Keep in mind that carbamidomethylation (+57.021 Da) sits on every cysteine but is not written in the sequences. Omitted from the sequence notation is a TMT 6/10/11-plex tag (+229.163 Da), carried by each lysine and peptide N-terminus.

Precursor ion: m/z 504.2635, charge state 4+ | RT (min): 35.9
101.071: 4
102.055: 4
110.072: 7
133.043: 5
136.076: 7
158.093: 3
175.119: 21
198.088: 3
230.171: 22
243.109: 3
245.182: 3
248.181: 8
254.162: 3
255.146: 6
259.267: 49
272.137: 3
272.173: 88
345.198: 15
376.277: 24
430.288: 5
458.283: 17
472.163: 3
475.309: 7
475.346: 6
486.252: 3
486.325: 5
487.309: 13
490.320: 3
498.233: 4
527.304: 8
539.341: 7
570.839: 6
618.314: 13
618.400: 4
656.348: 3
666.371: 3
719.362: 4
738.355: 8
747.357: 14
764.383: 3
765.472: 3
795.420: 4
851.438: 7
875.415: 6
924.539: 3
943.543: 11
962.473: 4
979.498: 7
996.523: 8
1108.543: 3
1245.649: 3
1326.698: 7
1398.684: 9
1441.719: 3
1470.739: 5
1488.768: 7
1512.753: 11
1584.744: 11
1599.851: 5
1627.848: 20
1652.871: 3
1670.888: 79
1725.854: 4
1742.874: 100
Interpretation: DICEQLTRPERDPR
How sure: near certain
Modifications: only the fixed ones; Error: -0.8 ppm; Intensity explained: 50%; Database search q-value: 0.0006; Neutral mass: 2013.025 Da; Stretches of unproven order: L6-R8, P9-R11
Labelled peaks:
101.071: 4 Imm-Q
102.055: 4 Imm-E
110.072: 7 ?
133.043: 5 Imm-C(cam)
136.076: 7 ?
158.093: 3 y1-NH3
175.119: 21 y1
198.088: 3 ?
230.171: 22 whole tag
243.109: 3 ?
245.182: 3 ?
248.181: 8 ?
254.162: 3 y2-H2O
255.146: 6 y2-NH3
259.267: 49 ?
272.137: 3 int. RD
272.173: 88 y2
345.198: 15 b1
376.277: 24 ?
430.288: 5 a2
458.283: 17 b2
472.163: 3 ?
475.309: 7 ?
475.346: 6 ?
486.252: 3 ?
486.325: 5 ?
487.309: 13 ?
490.320: 3 ?
498.233: 4 int. PERD
527.304: 8 ?
539.341: 7 ?
570.839: 6 ?
618.314: 13 b3
618.400: 4 ?
656.348: 3 ?
666.371: 3 ?
719.362: 4 a4
738.355: 8 ?
747.357: 14 b4
764.383: 3 ?
765.472: 3 ?
795.420: 4 ?
851.438: 7 ?
875.415: 6 b5
924.539: 3 ?
943.543: 11 ?
962.473: 4 ?
979.498: 7 ?
996.523: 8 ?
1108.543: 3 ?
1245.649: 3 b8
1326.698: 7 ?
1398.684: 9 ?
1441.719: 3 ?
1470.739: 5 ?
1488.768: 7 ?
1512.753: 11 ?
1584.744: 11 ?
1599.851: 5 a11
1627.848: 20 b11
1652.871: 3 ?
1670.888: 79 ?
1725.854: 4 b12-NH3
1742.874: 100 b12

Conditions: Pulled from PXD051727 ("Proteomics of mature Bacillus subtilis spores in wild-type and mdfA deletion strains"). The sample under study is from Bacillus subtilis PY79. Sample conditions: strain: PY79; material: mature spores; extract: high pH reversed-phase peptide fraction; fraction: 2. For digestion, trypsin was used. Instrument used: Orbitrap Fusion.